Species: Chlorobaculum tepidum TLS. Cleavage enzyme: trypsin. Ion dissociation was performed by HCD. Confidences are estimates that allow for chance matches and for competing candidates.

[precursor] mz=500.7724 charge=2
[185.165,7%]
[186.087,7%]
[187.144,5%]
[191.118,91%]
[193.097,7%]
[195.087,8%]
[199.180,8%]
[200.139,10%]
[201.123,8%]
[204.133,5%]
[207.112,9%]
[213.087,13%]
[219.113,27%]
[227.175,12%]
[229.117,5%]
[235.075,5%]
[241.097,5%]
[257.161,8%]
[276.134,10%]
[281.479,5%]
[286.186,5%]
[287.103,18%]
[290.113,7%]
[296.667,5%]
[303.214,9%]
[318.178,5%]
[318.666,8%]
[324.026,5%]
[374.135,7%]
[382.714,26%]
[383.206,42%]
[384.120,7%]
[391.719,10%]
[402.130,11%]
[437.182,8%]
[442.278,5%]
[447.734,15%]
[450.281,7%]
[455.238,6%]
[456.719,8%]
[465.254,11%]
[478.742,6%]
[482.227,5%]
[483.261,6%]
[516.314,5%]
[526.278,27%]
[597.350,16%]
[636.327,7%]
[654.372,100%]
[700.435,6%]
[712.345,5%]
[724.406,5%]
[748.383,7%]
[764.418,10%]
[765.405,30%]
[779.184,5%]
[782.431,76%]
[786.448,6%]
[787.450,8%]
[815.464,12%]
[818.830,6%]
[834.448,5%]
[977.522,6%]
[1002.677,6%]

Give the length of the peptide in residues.
Peptide length = 8 residues.

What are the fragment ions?
- internal QG, 186.09
- a2, 191.12
- b2, 219.11
- internal FQ, 276.13
- y2-NH3, 286.19
- y2, 303.21
- y6-NH3++, 383.21
- y6++, 391.72
- y3, 450.28
- y7++, 465.25
- y4, 597.35
- y5, 654.37
- y6-NH3, 765.41
- y6, 782.43

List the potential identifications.
AFQGFFRK [confident, 99%]

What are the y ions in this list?
y2, y3, y4, y5, y6 and y7.

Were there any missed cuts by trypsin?
1: after R7.